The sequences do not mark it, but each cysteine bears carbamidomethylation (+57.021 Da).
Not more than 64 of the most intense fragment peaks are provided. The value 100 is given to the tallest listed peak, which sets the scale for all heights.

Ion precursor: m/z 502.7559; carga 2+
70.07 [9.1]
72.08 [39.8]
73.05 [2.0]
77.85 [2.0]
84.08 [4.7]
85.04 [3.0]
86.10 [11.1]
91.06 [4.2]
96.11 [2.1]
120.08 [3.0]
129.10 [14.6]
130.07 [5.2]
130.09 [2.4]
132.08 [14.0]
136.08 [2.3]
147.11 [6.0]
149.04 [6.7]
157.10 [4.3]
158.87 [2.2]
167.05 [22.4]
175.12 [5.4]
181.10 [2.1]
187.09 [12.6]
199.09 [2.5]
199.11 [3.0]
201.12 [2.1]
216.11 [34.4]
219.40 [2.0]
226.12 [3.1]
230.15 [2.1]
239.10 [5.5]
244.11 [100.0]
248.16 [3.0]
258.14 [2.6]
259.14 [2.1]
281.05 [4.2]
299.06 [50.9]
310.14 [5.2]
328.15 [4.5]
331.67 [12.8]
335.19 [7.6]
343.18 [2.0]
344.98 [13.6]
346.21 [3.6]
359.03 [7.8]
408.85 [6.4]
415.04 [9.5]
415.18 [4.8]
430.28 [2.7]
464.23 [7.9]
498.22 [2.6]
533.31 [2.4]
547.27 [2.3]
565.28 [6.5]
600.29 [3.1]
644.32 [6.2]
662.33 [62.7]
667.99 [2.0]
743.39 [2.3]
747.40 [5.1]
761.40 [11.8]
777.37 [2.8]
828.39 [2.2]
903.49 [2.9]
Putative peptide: GWVPTESTK (99%)
Modifications: none | Chemical formula: C45H69N11O15 | Calculated mass: 1003.4975 Da | Precursor mass error: -0.2 ppm | Cleavages seen: 7 of 8 | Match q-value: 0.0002 | Neutral mass: 1003.497 Da | Residues whose order the peaks leave open: G1-W2
What each peak is:
| m/z | ion |
|---|---|
| 147.11 | y1 |
| 248.16 | y2 |
| 335.19 | y3 |
| 464.23 | y4 |
| 565.28 | y5 |
| 662.33 | y6 |
| 331.67 | y6 2+ |
| 761.40 | y7 |
| 244.11 | b2 |
| 343.18 | b3 |
| 129.10 | y1-H2O |
| 130.09 | y1-NH3 |
| 230.15 | y2-H2O |
| 547.27 | y5-H2O |
| 644.32 | y6-H2O |
| 743.39 | y7-H2O |
| 216.11 | a2 |
| 181.10 | int. PT-H2O |
| 199.11 | int. PT |
| 310.14 | int. PTE-H2O |
| 328.15 | int. PTE |
| 415.18 | int. PTES |
| 70.07 | Imm-P |
| 72.08 | Imm-V |
| 84.08 | Imm-K-NH3 |

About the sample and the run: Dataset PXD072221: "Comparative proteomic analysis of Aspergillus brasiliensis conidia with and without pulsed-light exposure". The sample was taken from Aspergillus brasiliensis CBS 101740. The digest was prepared with trypsin. The instrument was Q Exactive HF.